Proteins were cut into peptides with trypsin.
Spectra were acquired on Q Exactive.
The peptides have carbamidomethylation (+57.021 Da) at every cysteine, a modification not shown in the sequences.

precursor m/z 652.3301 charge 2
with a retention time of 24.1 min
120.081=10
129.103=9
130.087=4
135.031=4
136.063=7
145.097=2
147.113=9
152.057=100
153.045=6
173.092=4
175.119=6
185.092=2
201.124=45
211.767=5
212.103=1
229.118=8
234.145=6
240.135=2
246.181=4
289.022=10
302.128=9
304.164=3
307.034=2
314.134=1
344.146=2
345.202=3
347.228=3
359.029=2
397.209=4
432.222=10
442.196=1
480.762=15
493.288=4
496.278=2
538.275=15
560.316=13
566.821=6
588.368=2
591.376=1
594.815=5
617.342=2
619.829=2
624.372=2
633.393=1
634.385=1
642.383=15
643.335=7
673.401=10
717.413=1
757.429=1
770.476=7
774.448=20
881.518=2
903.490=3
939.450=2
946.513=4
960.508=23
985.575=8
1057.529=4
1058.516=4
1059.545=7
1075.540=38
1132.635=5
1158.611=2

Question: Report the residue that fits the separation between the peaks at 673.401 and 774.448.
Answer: Here the gap is 101.047, a match for threonine (T) with its residue mass of 101.048.

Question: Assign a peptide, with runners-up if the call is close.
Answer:
1. DIDGETLKQER, confident, 99%

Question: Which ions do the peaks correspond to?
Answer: 175.12 (y1), 201.12 (a2), 229.12 (b2), 304.16 (y2), 344.15 (b3), 432.22 (y3), 480.76 (y8 2+), 538.28 (y9 2+), 560.32 (y4), 594.82 (y10 2+), 673.40 (y5), 757.43 (y6-NH3), 774.45 (y6), 903.49 (y7), 960.51 (y8), 1057.53 (y9-H2O), 1058.52 (y9-NH3), 1075.54 (y9)
Probably co-isolated: ATFSQKPAEVVK [z=2] - 147.11 (y1), 173.09 (b2), 246.18 (y2), 642.38 (y6), 770.48 (y7), 985.58 (y9), 1059.55 (b10), 1132.64 (y10), 1158.61 (b11)